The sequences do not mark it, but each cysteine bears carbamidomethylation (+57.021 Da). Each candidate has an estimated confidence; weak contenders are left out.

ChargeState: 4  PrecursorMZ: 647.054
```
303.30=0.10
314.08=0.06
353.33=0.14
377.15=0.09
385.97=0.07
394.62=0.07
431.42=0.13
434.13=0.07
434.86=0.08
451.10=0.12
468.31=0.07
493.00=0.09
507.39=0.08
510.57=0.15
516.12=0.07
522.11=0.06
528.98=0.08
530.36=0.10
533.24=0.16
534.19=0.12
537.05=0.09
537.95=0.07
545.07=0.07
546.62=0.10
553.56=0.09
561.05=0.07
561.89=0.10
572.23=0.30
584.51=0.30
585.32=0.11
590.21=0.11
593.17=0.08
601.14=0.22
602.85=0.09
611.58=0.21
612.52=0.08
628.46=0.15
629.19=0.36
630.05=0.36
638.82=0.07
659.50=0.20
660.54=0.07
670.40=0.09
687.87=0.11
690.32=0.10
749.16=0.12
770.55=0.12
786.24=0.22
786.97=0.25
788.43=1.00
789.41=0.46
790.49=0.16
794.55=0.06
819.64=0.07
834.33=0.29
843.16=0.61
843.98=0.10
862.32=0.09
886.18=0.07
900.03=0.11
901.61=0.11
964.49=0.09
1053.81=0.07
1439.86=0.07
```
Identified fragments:
* 788.43 = y(7)
* 843.16 = b(14)^2
* 789.41 = y(7) isotope
* 786.24 = b(13)^2
* 659.50 = y(6)
* 451.10 = b(4)
* 901.61 = y(8)
* 530.36 = y(5)
* 303.30 = y(3)
* 964.49 = b(8)
* 660.54 = y(6) isotope
* 638.82 = y(11)^2
* 394.62 = y(7)^2
Rank 1: TSFDDRLEDDDFDLIEENLGVK (90%)
Modified residues: none | Monoisotopic mass: 2584.1817 Da | Bonds covered: 9 of 21 | Source protein: Transcription elongation factor SPT6 (SUPT6H, Q7KZ85) | Species: Homo sapiens | Precursor neutral mass: 2584.187 Da

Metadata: Sample source (organism): Homo sapiens. Experimental condition: strain: HEK293T; material: nucleosome/chromatin fraction; extract: affinity purification. Digestion of the proteins employed trypsin. Fragments were measured at unit resolution, so match them within 0.5 m/z.